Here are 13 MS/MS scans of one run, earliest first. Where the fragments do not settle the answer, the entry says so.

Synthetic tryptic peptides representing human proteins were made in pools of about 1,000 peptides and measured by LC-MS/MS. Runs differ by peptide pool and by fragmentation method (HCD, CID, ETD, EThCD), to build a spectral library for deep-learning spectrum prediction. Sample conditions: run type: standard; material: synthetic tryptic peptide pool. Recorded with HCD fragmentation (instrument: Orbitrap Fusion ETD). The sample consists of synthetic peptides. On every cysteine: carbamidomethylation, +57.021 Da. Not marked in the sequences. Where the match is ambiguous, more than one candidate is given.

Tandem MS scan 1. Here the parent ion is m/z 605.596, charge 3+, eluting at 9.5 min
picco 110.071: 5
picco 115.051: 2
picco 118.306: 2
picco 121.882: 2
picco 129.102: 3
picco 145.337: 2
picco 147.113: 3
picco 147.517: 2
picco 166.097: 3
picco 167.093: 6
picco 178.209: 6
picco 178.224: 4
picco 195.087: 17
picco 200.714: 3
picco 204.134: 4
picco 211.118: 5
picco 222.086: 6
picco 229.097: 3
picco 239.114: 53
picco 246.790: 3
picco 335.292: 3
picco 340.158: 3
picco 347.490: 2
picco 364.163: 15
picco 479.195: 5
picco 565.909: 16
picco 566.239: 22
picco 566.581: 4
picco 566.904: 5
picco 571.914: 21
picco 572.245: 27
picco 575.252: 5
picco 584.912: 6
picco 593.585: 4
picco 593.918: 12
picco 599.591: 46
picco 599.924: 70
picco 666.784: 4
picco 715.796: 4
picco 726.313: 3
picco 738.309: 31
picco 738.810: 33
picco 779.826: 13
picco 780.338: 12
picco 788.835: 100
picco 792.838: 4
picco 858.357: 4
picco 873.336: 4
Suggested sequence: THTGERPYPCHDCGK
Estimated probability: 99%
Fragment assignments:
  110.071 Imm-H
  129.102 y1-H2O+
  147.113 y1+
  204.134 y2+
  211.118 a2+
  239.114 b2+
  340.158 b3+
  364.163 y3+
  479.195 y4+
  571.914 y14+++
  572.245 y14+++ iso1
  599.591 prec-H2O+++
  599.924 prec-NH3+++
  726.313 b12++
  738.309 y12++
  738.810 y12++ iso1
  779.826 y13-H2O++
  780.338 y13-H2O++ iso1
  788.835 y13++
  873.336 y7+

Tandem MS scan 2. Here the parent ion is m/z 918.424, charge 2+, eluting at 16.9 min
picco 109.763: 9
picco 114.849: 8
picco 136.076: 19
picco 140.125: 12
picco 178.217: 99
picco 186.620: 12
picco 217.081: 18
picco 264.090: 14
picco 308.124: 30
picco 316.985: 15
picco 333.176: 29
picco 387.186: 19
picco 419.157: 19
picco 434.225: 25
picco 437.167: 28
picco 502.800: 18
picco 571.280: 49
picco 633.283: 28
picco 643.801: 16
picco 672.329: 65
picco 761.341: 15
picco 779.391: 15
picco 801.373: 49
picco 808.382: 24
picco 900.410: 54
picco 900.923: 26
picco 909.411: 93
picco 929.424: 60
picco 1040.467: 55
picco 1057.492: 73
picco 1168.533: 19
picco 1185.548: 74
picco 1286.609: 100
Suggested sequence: YGSELTQQQETHTGEK
Estimated probability: 99%
Fragment assignments:
  136.076 Imm-Y
  217.081 internal SE
  308.124 b3+
  333.176 y3+
  387.186 internal GSEL
  419.157 b4-H2O+
  434.225 y4+
  437.167 b4+
  571.280 y5+
  633.283 b6-H2O+
  643.801 y11++
  672.329 y6+
  761.341 b7-H2O+
  801.373 y7+
  808.382 y14++
  909.411 prec-H2O++
  929.424 y8+
  1040.467 y9-NH3+
  1057.492 y9+
  1168.533 y10-NH3+
  1185.548 y10+
  1286.609 y11+

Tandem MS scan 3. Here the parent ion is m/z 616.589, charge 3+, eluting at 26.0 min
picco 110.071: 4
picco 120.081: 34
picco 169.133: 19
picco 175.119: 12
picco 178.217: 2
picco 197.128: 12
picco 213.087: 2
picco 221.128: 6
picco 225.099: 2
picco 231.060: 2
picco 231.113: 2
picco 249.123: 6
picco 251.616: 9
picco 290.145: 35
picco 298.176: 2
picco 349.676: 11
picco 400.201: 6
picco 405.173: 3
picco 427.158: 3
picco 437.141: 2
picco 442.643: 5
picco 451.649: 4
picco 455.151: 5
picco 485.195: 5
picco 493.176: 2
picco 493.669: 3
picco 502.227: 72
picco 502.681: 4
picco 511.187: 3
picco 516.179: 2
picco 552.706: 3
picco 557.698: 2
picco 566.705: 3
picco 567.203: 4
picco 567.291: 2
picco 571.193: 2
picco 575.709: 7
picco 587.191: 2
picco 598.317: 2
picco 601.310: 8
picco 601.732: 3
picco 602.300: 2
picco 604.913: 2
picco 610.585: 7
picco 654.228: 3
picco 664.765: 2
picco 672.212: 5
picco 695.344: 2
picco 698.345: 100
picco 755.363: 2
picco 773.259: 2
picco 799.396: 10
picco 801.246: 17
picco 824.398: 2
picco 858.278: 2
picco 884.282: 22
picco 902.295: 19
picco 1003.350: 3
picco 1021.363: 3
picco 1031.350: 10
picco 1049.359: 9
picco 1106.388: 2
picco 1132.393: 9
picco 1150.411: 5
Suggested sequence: DDSHCGETFTPVPDDR
Estimated probability: 99%
Fragment assignments:
  110.071 Imm-H
  120.081 Imm-F
  169.133 internal PV-CO
  175.119 y1+
  197.128 internal PV
  213.087 internal PD
  221.128 internal TF-CO
  225.099 internal SH
  231.060 b2+
  231.113 internal TF-H2O
  249.123 internal TF
  251.616 y4++
  290.145 y2+
  298.176 internal TPV
  349.676 y6++
  400.201 y7++
  405.173 y3+
  427.158 a4+
  437.141 b4-H2O+
  442.643 b8-H2O++
  451.649 b8++
  455.151 b4+
  485.195 y4-NH3+
  502.227 y4+
  516.179 b9-H2O++
  566.705 b10-H2O++
  567.203 b10-H2O++ iso1
  575.709 b10++
  610.585 prec-H2O+++
  664.765 b12-H2O++
  672.212 b6+
  698.345 y6+
  773.259 a7+
  799.396 y7+
  801.246 b7+
  884.282 b8-H2O+
  902.295 b8+
  1021.363 a9+
  1031.350 b9-H2O+
  1049.359 b9+
  1132.393 b10-H2O+
  1150.411 b10+

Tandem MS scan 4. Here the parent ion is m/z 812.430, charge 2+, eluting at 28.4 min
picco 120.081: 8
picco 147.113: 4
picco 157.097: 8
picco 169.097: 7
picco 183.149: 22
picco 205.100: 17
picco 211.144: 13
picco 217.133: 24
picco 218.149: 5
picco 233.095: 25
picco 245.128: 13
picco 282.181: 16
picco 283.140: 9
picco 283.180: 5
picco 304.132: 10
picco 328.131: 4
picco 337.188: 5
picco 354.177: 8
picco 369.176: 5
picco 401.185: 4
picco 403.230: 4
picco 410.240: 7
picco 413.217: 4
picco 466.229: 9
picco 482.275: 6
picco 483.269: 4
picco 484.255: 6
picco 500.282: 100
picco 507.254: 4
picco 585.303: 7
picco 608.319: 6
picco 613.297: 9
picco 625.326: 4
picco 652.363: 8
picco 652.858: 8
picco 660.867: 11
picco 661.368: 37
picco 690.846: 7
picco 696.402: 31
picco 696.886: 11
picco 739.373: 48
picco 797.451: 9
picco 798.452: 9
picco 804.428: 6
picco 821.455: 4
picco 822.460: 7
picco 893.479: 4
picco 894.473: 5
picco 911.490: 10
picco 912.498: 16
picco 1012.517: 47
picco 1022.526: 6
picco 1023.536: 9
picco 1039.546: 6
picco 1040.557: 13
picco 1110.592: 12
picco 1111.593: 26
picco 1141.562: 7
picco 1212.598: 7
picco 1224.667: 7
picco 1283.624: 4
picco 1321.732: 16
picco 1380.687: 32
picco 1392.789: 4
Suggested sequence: TMAPIAQNTPVPGQAK
Estimated probability: 99%
Fragment assignments:
  147.113 y1+
  205.100 a2+
  218.149 y2+
  233.095 b2+
  282.181 internal API
  283.140 internal PGQ
  283.180 internal API iso1
  304.132 b3+
  354.177 internal PGQA
  401.185 b4+
  403.230 y4+
  410.240 internal PIAQ
  500.282 y5+
  585.303 b6+
  625.326 internal PIAQNT
  660.867 y13++
  696.402 y7+
  797.451 y8+
  798.452 y8+ iso1
  893.479 y9-H2O+
  894.473 y9-NH3+
  911.490 y9+
  1022.526 y10-NH3+
  1039.546 y10+
  1110.592 y11+
Likely co-fragmented peptide: FPPAAEPGGLQEQAGR [z=2] - b2+ 245.128, b4+ 413.217, b5+ 484.255, b6+ 613.297, y10+ 1012.517, y11+ 1141.562, y12+ 1212.598, y13+ 1283.624, y14+ 1380.687

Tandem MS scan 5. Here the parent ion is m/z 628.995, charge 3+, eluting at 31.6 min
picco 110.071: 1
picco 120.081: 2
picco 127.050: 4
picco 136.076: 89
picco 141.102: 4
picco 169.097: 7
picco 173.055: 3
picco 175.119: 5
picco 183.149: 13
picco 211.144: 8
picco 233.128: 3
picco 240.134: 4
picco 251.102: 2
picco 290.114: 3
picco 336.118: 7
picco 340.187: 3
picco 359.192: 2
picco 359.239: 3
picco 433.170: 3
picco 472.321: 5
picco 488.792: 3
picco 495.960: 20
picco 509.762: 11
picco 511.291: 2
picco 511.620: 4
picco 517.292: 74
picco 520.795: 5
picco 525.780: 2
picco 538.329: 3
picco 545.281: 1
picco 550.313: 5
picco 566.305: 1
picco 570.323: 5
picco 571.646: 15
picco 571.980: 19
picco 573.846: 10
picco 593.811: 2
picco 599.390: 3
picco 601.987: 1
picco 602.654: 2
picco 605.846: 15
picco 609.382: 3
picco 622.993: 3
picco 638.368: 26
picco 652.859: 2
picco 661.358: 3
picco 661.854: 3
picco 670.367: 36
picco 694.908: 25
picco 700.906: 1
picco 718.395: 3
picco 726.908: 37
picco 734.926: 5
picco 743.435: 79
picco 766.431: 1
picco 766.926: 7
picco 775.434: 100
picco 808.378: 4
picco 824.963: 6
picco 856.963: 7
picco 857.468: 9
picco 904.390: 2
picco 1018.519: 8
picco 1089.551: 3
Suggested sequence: GDYPLEAVRM[+15.9949]QHLIAR
Estimated probability: 99%
Fragment assignments:
  110.071 Imm-H
  136.076 Imm-Y
  173.055 b2+
  175.119 y1+
  183.149 internal PL-CO
  211.144 internal PL
  336.118 b3+
  340.187 internal PLE
  359.239 y3+
  433.170 b4+
  472.321 y4+
  488.792 y8-CH4SO++
  517.292 y13+++
  520.795 y8++
  538.329 y9-CH4SO++
  570.323 y9++
  571.646 y14+++
  571.980 y14+++ iso1
  573.846 y10-CH4SO++
  605.846 y10++
  609.382 y5+
  622.993 prec-H2O+++
  638.368 y11-CH4SO++
  661.358 y11-H2O++
  661.854 y11-NH3++
  670.367 y11++
  694.908 y12-CH4SO++
  718.395 y12-NH3++
  726.908 y12++
  743.435 y13-CH4SO++
  766.431 y13-H2O++
  766.926 y13-NH3++
  775.434 y13++
  824.963 y14-CH4SO++
  856.963 y14++
  857.468 y14++ iso1

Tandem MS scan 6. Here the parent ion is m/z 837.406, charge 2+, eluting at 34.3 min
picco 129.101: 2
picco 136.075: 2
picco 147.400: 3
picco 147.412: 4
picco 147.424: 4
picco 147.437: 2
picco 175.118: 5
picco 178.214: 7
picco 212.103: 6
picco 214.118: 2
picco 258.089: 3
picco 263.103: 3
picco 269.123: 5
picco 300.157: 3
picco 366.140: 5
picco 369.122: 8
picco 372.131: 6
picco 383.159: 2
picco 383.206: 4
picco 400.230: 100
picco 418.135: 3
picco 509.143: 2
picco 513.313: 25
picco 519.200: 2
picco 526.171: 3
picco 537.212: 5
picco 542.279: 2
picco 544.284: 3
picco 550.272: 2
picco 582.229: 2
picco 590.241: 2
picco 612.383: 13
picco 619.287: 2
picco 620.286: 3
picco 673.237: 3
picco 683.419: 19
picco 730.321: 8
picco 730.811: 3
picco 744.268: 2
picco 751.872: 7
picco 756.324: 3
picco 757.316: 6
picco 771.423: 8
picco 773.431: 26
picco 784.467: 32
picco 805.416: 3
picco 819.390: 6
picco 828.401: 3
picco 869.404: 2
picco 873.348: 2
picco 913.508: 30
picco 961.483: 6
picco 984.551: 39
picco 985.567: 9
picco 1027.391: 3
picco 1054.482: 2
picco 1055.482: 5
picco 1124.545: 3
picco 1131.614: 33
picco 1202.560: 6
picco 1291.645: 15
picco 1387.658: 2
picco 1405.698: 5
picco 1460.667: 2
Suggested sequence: NGPNCFAETAVIPAGR
Estimated probability: 99%
Fragment assignments:
  175.118 y1+
  212.103 internal PN
  269.123 b3+
  366.140 b4-NH3+
  372.131 internal PNC
  383.206 y4-NH3+
  400.230 y4+
  513.313 y5+
  519.200 internal PNCF
  526.171 b5-NH3+
  590.241 internal PNCFA
  612.383 y6+
  673.237 b6-NH3+
  683.419 y7+
  751.872 y14++
  784.467 y8+
  828.401 prec-H2O++
  913.508 y9+
  984.551 y10+
  985.567 y10+ iso1
  1131.614 y11+
  1291.645 y12+
  1405.698 y13+

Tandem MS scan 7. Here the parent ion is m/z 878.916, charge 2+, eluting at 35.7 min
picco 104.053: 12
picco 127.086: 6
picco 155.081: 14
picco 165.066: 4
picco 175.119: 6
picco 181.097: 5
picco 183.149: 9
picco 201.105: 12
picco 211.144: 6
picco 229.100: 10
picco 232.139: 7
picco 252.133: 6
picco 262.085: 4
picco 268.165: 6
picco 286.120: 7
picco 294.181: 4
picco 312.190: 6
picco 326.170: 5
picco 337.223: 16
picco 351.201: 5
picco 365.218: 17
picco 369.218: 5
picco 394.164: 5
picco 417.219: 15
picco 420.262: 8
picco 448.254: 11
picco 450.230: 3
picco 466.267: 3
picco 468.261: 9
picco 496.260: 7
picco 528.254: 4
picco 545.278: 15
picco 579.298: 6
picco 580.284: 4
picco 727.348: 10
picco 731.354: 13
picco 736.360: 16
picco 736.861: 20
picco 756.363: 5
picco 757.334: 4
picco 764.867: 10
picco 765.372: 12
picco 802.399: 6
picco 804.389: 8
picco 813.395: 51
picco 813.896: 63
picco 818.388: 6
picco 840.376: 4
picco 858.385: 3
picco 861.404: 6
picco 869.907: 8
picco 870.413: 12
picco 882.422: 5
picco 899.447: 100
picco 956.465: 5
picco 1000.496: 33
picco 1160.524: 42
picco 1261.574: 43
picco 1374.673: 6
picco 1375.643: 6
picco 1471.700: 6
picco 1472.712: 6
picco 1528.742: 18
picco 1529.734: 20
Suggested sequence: MPGPLTCTPAWQGQGR
Estimated probability: 99%
Fragment assignments:
  104.053 Imm-M
  127.086 internal PG-CO
  155.081 internal PG
  175.119 y1+
  183.149 internal PL-CO
  201.105 a2+
  211.144 internal PL
  229.100 b2+
  232.139 y2+
  252.133 internal PGP
  262.085 internal TC
  268.165 internal GPL
  286.120 b3+
  294.181 internal PLT-H2O
  312.190 internal PLT
  365.218 internal PGPL
  369.218 internal GPLT
  417.219 y4+
  450.230 y8++
  466.267 internal PGPLT
  468.261 a5+
  496.260 b5+
  528.254 y5-NH3+
  545.278 y5+
  579.298 b6-H2O+
  727.348 y13-H2O++
  731.354 y6+
  736.360 y13++
  736.861 y13++ iso1
  756.363 y14-NH3++
  757.334 b7+
  764.867 y14++
  765.372 y14++ iso1
  802.399 y7+
  804.389 y15-H2O++
  813.395 y15++
  813.896 y15++ iso1
  840.376 b8-H2O+
  858.385 b8+
  869.907 prec-H2O++
  870.413 prec-NH3++
  882.422 y8-NH3+
  899.447 y8+
  1000.496 y9+
  1160.524 y10+
  1261.574 y11+
  1374.673 y12+
  1471.700 y13+
  1472.712 y13+ iso1
  1528.742 y14+
  1529.734 y14+ iso1

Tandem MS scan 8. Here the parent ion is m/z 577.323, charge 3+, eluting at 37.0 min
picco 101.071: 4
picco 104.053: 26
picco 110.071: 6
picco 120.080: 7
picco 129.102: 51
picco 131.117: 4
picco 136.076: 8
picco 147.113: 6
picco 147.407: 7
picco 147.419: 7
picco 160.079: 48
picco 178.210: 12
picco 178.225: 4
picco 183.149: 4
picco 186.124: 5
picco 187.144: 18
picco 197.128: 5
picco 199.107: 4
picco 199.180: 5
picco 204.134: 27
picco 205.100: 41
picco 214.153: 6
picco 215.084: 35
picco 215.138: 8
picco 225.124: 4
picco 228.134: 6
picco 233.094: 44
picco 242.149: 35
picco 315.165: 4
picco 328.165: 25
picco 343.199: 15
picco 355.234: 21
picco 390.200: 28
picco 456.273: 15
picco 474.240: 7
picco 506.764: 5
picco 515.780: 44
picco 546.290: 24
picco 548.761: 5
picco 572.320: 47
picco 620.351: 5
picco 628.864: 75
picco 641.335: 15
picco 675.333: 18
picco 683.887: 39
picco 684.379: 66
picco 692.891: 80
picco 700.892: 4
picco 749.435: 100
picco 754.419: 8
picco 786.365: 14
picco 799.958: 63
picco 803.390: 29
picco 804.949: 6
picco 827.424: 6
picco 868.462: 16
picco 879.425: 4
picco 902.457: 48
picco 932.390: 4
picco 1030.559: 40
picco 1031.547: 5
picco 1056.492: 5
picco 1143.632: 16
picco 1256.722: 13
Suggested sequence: MTLQLIKVQEGVGEGK
Estimated probability: 99%
Fragment assignments:
  101.071 Imm-Q
  104.053 Imm-M
  129.102 y1-H2O+
  147.113 y1+
  186.124 y2-H2O+
  187.144 internal TL-CO
  197.128 internal TL-H2O
  204.134 y2+
  205.100 a2+
  214.153 internal LQ-CO
  215.084 b2-H2O+
  215.138 internal TL
  228.134 internal VQ
  233.094 b2+
  242.149 internal LQ
  315.165 y3-H2O+
  328.165 b3-H2O+
  343.199 internal TLQ
  355.234 internal LQL
  390.200 y4+
  474.240 b4+
  515.780 y10++
  546.290 y6+
  572.320 y11++
  620.351 y12-NH3++
  628.864 y12++
  675.333 y7+
  683.887 y13-H2O++
  684.379 y13-NH3++
  692.891 y13++
  749.435 y14++
  786.365 y8-NH3+
  799.958 y15++
  803.390 y8+
  902.457 y9+
  1030.559 y10+
  1031.547 y10+ iso1
  1143.632 y11+
  1256.722 y12+

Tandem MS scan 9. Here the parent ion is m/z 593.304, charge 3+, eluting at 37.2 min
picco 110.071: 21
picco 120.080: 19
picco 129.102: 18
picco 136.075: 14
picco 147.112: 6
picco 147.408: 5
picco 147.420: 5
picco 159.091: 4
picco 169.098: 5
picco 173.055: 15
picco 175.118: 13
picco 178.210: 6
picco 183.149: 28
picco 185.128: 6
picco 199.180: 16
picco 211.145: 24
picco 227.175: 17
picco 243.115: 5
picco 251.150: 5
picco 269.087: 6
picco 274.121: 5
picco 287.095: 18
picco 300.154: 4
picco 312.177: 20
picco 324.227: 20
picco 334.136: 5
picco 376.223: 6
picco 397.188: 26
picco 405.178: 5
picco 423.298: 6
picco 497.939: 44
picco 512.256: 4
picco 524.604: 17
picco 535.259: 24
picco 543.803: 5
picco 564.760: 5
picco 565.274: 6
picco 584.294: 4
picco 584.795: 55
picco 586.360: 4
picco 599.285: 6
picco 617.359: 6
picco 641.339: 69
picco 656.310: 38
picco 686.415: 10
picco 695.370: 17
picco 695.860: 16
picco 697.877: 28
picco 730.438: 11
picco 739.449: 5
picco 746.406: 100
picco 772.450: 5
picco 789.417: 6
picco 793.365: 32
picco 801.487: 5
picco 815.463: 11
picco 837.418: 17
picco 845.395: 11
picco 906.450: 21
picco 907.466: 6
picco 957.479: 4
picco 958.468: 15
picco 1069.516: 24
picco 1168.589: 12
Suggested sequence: DGNPIIVYLHGSAEHR
Estimated probability: 99%
Fragment assignments:
  110.071 Imm-H
  136.075 Imm-Y
  173.055 b2+
  175.118 y1+
  183.149 internal PI-CO
  199.180 internal II-CO
  211.145 internal PI
  227.175 internal II
  251.150 internal LH
  269.087 b3-H2O+
  287.095 b3+
  312.177 y2+
  324.227 internal PII
  376.223 internal IVY
  397.188 y7++
  423.298 internal PIIV
  497.939 y13+++
  512.256 y4+
  535.259 y9++
  584.795 y10++
  586.360 internal PIIVY
  599.285 y5+
  641.339 y11++
  656.310 y6+
  697.877 y12++
  746.406 y13++
  793.365 y7+
  906.450 y8+
  907.466 y8+ iso1
  1069.516 y9+
  1168.589 y10+

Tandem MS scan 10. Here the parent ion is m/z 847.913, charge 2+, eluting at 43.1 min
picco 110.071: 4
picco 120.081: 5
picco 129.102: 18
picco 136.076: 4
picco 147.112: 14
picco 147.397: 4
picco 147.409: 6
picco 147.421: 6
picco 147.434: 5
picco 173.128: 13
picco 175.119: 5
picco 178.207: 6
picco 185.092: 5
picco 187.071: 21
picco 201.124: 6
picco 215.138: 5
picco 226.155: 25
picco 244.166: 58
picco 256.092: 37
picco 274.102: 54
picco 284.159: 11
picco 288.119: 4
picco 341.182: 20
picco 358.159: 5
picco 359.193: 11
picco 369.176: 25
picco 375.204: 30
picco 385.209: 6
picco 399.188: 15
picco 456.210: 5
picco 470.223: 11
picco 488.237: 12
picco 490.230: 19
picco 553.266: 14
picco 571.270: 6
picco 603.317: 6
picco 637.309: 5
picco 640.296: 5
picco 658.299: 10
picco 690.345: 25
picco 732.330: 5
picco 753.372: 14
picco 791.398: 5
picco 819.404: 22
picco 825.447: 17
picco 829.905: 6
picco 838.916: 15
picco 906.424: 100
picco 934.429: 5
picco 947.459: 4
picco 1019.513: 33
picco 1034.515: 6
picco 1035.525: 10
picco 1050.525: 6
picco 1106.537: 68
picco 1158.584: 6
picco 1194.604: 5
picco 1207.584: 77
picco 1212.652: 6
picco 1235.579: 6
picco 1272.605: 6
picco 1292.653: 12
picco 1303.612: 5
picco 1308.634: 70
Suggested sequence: ADSLTTSISESLDMPK
Estimated probability: 99%
Fragment assignments:
  129.102 y1-H2O+
  147.112 y1+
  173.128 internal SL-CO
  187.071 b2+
  201.124 internal SL
  215.138 internal LT
  226.155 y2-H2O+
  244.166 y2+
  256.092 b3-H2O+
  274.102 b3+
  369.176 b4-H2O+
  375.204 y3+
  470.223 b5-H2O+
  488.237 b5+
  490.230 y4+
  571.270 b6-H2O+
  603.317 y5+
  658.299 b7-H2O+
  690.345 y6+
  838.916 prec-H2O++
  906.424 y8+
  1019.513 y9+
  1106.537 y10+
  1207.584 y11+
  1308.634 y12+

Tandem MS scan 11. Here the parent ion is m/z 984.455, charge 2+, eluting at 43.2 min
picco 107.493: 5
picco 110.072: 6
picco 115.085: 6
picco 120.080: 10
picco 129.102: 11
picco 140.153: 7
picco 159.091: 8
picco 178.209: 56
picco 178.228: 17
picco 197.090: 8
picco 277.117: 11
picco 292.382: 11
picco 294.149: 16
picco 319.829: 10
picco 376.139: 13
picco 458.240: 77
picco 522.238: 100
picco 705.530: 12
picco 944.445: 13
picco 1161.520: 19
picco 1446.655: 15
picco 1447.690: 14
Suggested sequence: EFFVDEHSAVWVPMM[+15.9949]K
Estimated probability: 75%
Other candidates: EFFVDEHSAVWVPM[+15.9949]MK 15%
Fragment assignments (best match):
  110.072 Imm-H
  120.080 Imm-F
  129.102 y1-H2O+
  159.091 Imm-W
  277.117 b2+
  294.149 y2+
  376.139 internal PMM[+15.9949]
  458.240 y4-CH4SO+
  522.238 y4+
  1161.520 b10+
  1446.655 b12+

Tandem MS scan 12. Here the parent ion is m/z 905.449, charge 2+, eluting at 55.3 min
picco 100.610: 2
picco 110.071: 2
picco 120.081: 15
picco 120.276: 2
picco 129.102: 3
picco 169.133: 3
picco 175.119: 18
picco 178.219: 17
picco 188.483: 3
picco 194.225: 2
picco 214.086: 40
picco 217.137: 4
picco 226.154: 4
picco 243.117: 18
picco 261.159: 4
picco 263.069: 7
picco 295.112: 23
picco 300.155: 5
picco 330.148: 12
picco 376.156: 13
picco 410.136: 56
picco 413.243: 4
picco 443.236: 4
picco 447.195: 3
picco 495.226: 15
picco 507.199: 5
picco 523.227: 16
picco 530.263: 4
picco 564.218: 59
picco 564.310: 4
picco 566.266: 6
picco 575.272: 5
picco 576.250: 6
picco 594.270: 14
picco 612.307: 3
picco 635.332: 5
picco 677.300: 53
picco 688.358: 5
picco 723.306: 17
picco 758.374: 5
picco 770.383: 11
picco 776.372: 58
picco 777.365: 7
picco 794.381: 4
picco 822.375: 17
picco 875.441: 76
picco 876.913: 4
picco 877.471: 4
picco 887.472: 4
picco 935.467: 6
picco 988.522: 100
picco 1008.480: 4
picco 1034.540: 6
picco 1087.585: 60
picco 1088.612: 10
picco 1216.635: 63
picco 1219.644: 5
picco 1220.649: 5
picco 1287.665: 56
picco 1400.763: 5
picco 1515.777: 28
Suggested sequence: FM[+15.9949]DLAEVIVVIGGCDR
Estimated probability: 99%
Fragment assignments:
  120.081 Imm-F
  175.119 y1+
  263.069 internal M[+15.9949]D
  295.112 b2+
  300.155 internal DLA
  376.156 internal M[+15.9949]DL
  410.136 b3+
  413.243 internal LAEV
  447.195 internal M[+15.9949]DLA
  495.226 a4+
  507.199 y4+
  523.227 b4+
  530.263 b5-CH4SO+
  564.218 y5+
  566.266 a5+
  576.250 b5-H2O+
  594.270 b5+
  635.332 y12-H2O++
  677.300 y6+
  723.306 b6+
  758.374 y14++
  776.372 y7+
  777.365 y7+ iso1
  794.381 a7+
  822.375 b7+
  875.441 y8+
  935.467 b8+
  988.522 y9+
  1034.540 b9+
  1087.585 y10+
  1216.635 y11+
  1287.665 y12+
  1400.763 y13+
  1515.777 y14+

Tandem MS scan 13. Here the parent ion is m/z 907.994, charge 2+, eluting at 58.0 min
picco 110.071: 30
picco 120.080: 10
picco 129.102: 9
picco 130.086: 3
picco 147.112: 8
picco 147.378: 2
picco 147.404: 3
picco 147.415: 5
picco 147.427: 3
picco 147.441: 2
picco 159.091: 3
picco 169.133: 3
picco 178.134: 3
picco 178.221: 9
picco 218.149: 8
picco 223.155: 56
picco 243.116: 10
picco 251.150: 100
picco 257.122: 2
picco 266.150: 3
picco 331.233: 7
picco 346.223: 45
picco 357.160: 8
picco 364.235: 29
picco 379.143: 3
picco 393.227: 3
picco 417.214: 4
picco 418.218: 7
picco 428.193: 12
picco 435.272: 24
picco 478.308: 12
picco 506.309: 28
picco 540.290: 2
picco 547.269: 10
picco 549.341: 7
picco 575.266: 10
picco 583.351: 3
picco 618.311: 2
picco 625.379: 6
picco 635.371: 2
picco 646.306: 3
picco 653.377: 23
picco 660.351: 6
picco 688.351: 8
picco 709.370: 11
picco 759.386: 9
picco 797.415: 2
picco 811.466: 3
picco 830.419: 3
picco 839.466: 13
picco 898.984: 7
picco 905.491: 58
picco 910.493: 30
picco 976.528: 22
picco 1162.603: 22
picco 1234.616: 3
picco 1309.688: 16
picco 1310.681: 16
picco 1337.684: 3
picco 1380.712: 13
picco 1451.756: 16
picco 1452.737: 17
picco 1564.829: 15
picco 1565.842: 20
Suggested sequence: HLIAAFWAPVCAFLAK
Estimated probability: 99%
Fragment assignments:
  110.071 Imm-H
  120.080 Imm-F
  129.102 y1-H2O+
  130.086 y1-NH3+
  147.112 y1+
  159.091 Imm-W
  218.149 y2+
  223.155 a2+
  251.150 b2+
  331.233 y3+
  346.223 b3-H2O+
  357.160 internal PVC
  364.235 b3+
  379.143 internal CAF
  428.193 internal APVC
  435.272 b4+
  478.308 y4+
  506.309 b5+
  549.341 y5+
  575.266 internal PVCAF
  625.379 a6+
  635.371 b6-H2O+
  653.377 b6+
  688.351 internal PVCAFL
  709.370 y6+
  811.466 a7+
  839.466 b7+
  898.984 prec-H2O++
  905.491 y8+
  910.493 b8+
  976.528 y9+
  1162.603 y10+
  1309.688 y11+
  1310.681 y11+ iso1
  1337.684 b12+
  1380.712 y12+
  1451.756 y13+
  1452.737 y13+ iso1
  1564.829 y14+
  1565.842 y14+ iso1